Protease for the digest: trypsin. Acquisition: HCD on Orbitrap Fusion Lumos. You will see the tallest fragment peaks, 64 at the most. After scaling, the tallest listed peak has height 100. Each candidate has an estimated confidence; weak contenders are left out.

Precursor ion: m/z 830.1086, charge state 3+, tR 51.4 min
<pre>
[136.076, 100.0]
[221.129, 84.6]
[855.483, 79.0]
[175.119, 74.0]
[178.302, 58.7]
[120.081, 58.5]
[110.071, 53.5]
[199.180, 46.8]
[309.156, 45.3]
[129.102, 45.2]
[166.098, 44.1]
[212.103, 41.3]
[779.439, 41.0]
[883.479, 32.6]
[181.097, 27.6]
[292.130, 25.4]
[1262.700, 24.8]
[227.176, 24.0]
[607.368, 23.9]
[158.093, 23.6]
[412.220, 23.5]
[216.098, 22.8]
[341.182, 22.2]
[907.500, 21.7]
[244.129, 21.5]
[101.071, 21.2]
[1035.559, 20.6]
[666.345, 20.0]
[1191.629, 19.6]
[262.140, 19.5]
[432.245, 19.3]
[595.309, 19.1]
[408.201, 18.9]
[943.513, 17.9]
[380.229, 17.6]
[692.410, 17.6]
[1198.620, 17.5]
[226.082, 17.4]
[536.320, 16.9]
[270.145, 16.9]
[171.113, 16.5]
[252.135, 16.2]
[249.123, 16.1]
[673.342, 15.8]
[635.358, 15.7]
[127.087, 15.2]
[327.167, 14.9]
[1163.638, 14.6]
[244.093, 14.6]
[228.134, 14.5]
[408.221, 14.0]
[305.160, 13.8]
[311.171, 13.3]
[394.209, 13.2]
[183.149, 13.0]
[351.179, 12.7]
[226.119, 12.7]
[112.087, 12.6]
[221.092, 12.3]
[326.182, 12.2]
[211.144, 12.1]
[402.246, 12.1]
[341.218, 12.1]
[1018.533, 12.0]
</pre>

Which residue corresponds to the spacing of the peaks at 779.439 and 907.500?
That is a gap of 128.061, so it matches glutamine (Q) (residue mass 128.059).

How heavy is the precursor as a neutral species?
2487.304 Da, found by subtracting 1.00728 from the m/z and multiplying the difference by 3.

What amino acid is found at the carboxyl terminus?
Arginine (R)

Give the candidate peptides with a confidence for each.
* TFGPNRPLPPNVYQQSGVLTFR (prob. 99%)

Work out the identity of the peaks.
136.08 (immonium Y) | 221.13 (a2) | 855.48 (a8) | 175.12 (y1) | 120.08 (immonium F) | 309.16 (int. PPN) | 779.44 (y7) | 883.48 (b8) | 158.09 (y1-NH3) | 907.50 (y8) | 244.13 (int. SGV) | 101.07 (immonium Q) | 1035.56 (y9) | 1191.63 (b11) | 692.41 (y6) | 1198.62 (y10) | 536.32 (y4) | 249.12 (b2) | 673.34 (b6) | 1163.64 (a11) | 408.22 (int. PPNV) | 305.16 (y2-NH3) | 311.17 (int. PNV) | 226.12 (int. SGV-H2O) | 112.09 (immonium R-NH3) | 1018.53 (y9-NH3)

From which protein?
Basement membrane-specific heparan sulfate proteoglycan core protein (O3P69_003490, A0AAW0UMJ9), residues 1147 to 1168.

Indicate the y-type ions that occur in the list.
y1, y4, y6, y7, y8, y9 and y10.